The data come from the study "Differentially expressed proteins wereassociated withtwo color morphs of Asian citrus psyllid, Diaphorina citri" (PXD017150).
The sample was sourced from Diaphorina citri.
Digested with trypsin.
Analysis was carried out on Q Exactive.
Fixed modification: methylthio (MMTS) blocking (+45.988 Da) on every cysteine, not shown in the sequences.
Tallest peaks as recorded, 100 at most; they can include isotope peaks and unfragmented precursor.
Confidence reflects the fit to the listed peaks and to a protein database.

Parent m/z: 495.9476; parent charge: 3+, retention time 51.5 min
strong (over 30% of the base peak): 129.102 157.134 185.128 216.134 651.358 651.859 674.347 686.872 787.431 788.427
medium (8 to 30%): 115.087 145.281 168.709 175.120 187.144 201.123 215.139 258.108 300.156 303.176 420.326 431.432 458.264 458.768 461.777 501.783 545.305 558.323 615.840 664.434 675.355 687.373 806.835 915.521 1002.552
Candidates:
1. LAADLSKLEEIAGR: 99%
Elemental formula: C64H112N18O22
Calculated mass: 1484.8199 Da
Precursor mass error: +0.7 ppm
Share of listed intensity explained: 81%
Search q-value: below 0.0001
Protein's organism: Diaphorina citri
What each peak is:
| m/z | ion |
|---|---|
| 175.120 | y1 |
| 303.176 | y3 |
| 545.305 | y5 |
| 674.347 | y6 |
| 787.431 | y7 |
| 915.521 | y8 |
| 458.264 | y8^2+ |
| 1002.552 | y9 |
| 501.783 | y9^2+ |
| 558.323 | y10^2+ |
| 615.840 | y11^2+ |
| 651.358 | y12^2+ |
| 686.872 | y13^2+ |
| 185.128 | b2 |
| 157.134 | a2 |
| 201.123 | int(LS) |
| 216.134 | int(SK) |
| 258.108 | int(AAD) |
| 300.156 | int(ADL) |
| 458.768 | y8^2+ isotope |
| 651.859 | y12^2+ isotope |
| 675.355 | y6 isotope |
| 687.373 | y13^2+ isotope |
| 788.427 | y7 isotope |